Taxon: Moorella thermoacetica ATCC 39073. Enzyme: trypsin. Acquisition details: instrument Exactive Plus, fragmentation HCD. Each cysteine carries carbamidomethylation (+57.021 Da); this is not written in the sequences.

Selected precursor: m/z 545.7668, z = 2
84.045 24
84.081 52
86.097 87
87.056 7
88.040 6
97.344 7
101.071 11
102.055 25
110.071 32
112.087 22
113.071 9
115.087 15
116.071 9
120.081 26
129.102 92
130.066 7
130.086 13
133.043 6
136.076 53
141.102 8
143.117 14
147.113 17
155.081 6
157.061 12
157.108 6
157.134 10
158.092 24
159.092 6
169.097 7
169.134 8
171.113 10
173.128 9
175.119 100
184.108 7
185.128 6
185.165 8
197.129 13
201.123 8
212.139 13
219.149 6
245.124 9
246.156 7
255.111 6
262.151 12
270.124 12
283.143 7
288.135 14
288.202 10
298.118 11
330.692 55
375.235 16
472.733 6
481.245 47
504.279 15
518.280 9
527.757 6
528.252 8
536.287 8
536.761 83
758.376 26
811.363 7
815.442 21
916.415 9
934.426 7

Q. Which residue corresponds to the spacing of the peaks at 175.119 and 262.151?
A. For a gap of 87.032, the match is serine (S), with residue mass 87.032.

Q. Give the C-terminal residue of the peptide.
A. That is arginine (R).

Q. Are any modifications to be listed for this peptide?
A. None.

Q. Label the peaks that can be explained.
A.
175.119  y1+
262.151  y2+
375.235  y3+
504.279  y4+
330.692  y5++
481.245  y7++
916.415  b7+
157.108  y1-H2O+
158.092  y1-NH3+
245.124  y2-NH3+
758.376  y6-NH3+
472.733  y7-NH3++
298.118  b2-H2O+
102.055  a1+
288.135  a2+
536.761  precursor-H2O++
173.128  int(LS-CO)
201.123  int(LS)
84.045  immonium E-H2O
86.097  immonium L/I
88.040  immonium D
112.087  immonium R-NH3
159.092  immonium W

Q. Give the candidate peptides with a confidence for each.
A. EWDRELSR
ID confidence: 99%